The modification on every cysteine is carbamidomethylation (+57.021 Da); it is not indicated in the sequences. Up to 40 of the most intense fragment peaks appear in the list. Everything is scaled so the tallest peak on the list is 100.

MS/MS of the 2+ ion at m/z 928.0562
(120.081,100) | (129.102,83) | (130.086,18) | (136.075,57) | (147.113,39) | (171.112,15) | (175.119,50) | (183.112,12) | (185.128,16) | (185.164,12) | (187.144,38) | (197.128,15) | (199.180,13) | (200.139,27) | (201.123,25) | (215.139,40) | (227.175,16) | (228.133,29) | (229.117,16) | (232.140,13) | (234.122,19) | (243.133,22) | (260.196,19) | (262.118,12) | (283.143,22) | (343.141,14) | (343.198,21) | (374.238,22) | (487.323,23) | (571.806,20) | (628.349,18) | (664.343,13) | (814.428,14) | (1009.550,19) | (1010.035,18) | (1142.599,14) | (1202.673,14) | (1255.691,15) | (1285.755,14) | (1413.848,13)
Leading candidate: TIAGVKEDVTQIILNIK
Estimated confidence: 90%
Precursor error: +8.2 ppm
Share of listed intensity explained: 45%
Bond coverage: 10 of 16
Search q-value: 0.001
Neutral mass: 1854.098 Da
Explained peaks: y1 (147.11); y2 (260.20); y3 (374.24); y4 (487.32); y12 (1413.85); b2 (215.14); b4 (343.20); b8 (814.43); b11 (1142.60); b11++ (571.81); b12 (1255.69); b12++ (628.35); y1-H2O (129.10); y1-NH3 (130.09); b2-H2O (197.13); a2 (187.14); internal AGV (228.13)

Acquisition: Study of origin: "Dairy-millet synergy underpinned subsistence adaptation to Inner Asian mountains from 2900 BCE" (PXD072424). Experimental condition: organism: Homo sapiens; material: dental calculus; extract: EDTA demineralization, FASP tryptic digest. The proteins underwent trypsin digestion. Acquisition instrument: Q Exactive HF.